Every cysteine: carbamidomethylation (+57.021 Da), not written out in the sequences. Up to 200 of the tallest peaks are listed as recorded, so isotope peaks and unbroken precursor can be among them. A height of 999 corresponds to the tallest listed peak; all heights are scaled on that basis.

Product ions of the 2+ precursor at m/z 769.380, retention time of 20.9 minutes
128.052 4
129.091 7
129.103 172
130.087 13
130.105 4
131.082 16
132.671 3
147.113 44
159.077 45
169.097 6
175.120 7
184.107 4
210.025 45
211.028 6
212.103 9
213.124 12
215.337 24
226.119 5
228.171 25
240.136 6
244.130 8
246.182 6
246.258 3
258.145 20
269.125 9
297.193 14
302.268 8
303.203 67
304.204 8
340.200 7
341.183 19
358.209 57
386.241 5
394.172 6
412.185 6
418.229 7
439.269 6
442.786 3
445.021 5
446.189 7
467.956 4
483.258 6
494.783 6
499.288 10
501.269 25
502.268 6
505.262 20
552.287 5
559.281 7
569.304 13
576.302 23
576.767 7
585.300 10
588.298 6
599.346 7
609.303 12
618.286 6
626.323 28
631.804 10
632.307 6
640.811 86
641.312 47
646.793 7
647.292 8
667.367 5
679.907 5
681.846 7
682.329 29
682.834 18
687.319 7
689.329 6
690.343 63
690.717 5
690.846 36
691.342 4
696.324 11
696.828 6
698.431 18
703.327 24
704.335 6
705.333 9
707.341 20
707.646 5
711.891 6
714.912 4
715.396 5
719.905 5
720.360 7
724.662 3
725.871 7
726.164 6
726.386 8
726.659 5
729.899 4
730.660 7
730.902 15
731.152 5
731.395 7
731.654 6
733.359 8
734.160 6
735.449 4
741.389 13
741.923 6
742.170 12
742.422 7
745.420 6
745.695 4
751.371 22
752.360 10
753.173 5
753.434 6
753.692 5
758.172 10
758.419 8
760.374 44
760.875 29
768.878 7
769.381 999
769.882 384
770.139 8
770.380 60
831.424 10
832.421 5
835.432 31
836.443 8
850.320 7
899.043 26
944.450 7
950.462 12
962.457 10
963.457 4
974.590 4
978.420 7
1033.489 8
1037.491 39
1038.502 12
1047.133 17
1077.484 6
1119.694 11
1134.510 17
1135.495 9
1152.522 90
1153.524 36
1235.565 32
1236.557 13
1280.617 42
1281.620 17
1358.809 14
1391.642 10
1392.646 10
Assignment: SAVKDSDKMASDGVK (near certain)
Formula: C62H108N18O25S; Monoisotopic mass: 1536.7454 Da; Cleavages seen: 14 of 14; From protein: Uncharacterized protein (Esi_0176_0063, D8LGT3); Taxon: Ectocarpus siliculosus
Assignments:
mz,ion
129.103,y1-H2O
130.087,y1-NH3
130.105,y1-H2O iso1
131.082,a2
147.113,y1
159.077,b2
228.171,y2-H2O
240.136,b3-H2O
244.130,internal-KD
246.182,y2
258.145,b3
303.203,y3
304.204,y3 iso1
386.241,b4
418.229,y4
446.189,internal-KDSD
483.258,b5-H2O
501.269,b5
502.268,b5 iso1
505.262,y5
576.302,y6
576.767,y11^2
588.298,b6
618.286,b12^2
631.804,y12-H2O^2
632.307,y12-H2O^2 iso1
640.811,y12^2
641.312,y12^2 iso1
646.793,b13^2
647.292,b13^2 iso1
687.319,b14-H2O^2
689.329,y7-H2O
690.343,y13^2
690.846,y13^2 iso1
691.342,y13^2 iso2
696.324,b14^2
696.828,b14^2 iso1
703.327,b7
704.335,b7 iso1
707.341,y7
725.871,y14^2
760.374,precursor-H2O^2
760.875,precursor-H2O^2 iso1
769.381,precursor^2
769.882,precursor^2 iso1
770.380,precursor^2 iso2
831.424,b8
832.421,b8 iso1
835.432,y8
836.443,y8 iso1
944.450,b9-H2O
950.462,y9
962.457,b9
963.457,b9 iso1
1033.489,b10
1037.491,y10
1038.502,y10 iso1
1134.510,y11-H2O
1135.495,y11-NH3
1152.522,y11
1153.524,y11 iso1
1235.565,b12
1280.617,y12
1281.620,y12 iso1
1391.642,b14
1392.646,b14 iso1

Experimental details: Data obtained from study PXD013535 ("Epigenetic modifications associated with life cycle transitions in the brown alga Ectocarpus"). Biological source: Ectocarpus siliculosus. Experimental condition: strain: Ec32; material: histones from isolated nuclei; extract: acid-extracted histones, SDS-PAGE gel band, protease digest. Proteins were subjected to digestion with trypsin. Fragmentation: HCD; instrument: Q Exactive HF-X.